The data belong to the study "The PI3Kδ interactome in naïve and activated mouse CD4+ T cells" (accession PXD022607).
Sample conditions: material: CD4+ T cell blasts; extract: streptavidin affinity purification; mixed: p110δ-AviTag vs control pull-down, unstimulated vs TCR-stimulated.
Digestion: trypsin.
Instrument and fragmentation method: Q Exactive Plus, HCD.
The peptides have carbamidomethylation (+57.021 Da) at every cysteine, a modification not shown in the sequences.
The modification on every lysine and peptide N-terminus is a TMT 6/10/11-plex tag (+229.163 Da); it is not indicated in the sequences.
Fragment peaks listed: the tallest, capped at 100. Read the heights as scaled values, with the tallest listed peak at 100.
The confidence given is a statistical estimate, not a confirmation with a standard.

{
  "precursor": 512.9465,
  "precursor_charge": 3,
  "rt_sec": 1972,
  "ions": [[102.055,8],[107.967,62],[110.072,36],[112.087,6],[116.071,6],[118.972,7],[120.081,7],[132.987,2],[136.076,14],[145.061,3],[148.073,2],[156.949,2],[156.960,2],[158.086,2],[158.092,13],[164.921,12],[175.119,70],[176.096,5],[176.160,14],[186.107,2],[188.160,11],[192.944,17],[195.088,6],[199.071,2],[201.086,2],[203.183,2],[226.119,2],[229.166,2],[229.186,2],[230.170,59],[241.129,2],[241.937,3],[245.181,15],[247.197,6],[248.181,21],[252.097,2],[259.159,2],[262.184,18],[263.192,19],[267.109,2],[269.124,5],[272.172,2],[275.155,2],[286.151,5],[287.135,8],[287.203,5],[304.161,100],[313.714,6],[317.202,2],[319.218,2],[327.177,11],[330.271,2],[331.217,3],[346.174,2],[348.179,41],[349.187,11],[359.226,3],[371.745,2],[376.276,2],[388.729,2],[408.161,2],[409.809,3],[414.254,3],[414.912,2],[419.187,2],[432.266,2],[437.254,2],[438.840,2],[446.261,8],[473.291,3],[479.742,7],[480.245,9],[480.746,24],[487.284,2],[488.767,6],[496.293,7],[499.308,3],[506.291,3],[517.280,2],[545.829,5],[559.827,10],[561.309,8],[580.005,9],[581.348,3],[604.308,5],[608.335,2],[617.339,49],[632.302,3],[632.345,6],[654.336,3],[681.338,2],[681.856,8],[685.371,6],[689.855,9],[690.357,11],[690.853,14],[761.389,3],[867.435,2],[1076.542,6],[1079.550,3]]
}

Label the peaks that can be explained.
{"175.119": "y1", "304.161": "y2", "419.187": "y3", "388.729": "y4(2+)", "488.767": "y6(2+)", "331.217": "b1", "432.266": "b2", "561.309": "b3", "632.345": "b4", "761.389": "b5", "559.827": "b6(2+)", "617.339": "b7(2+)", "681.856": "b8(2+)", "158.092": "y1-NH3", "286.151": "y2-H2O", "287.135": "y2-NH3", "414.254": "b2-H2O", "608.335": "b7-H2O(2+)", "102.055": "imm E", "112.087": "imm R-NH3", "230.170": "cleaved tag"}

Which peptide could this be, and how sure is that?
TTEAEKN(+0.98)ER
Estimated confidence: very high, 99%
Other contenders: none found

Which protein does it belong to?
Moesin (Msn, P26041), residues 509 to 517.

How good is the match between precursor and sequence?
theoretical_mz=512.9472; error=-1.3 ppm.